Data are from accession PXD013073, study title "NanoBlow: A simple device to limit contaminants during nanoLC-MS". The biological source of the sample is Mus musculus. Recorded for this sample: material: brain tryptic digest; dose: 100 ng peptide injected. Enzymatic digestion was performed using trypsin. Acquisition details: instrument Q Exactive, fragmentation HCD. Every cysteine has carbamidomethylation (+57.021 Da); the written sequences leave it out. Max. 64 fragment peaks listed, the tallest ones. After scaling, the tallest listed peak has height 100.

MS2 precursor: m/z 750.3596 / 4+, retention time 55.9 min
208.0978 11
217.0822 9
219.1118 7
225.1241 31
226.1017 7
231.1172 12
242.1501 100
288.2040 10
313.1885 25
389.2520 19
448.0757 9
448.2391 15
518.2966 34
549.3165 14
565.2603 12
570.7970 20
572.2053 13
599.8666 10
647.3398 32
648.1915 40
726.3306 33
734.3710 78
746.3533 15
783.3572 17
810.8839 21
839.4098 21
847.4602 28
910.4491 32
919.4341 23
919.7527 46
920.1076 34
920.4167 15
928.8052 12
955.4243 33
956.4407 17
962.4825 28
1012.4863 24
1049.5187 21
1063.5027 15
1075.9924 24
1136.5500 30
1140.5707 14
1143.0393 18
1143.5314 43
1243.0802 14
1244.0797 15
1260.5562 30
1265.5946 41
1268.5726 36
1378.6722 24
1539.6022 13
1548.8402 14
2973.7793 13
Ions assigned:
b2	242.1501
y6	734.3710
y25^3+	919.7527
y20^2+	1143.5314
y11	1265.5946
y4	518.2966
y5	647.3398
b2-17	225.1241
y10	1136.5500
y7	847.4602
y8	962.4825
b3	313.1885
y12	1378.6722
y9	1049.5187
b15^2+	810.8839
y3	389.2520
y19^2+	1063.5027
y2	288.2040
internal ES	217.0822
Sequences that fit:
#1 LQAAESLCSAQ[Deamidated]HSHVIESSDLSEETIR	likely
#2 LQAAESLCSAQHSHVIESSDLSEETIR picked at isotope +1	unlikely
The 1 Da shift has two readings: isotope or deamidation.
Observed mass: 2997.409 Da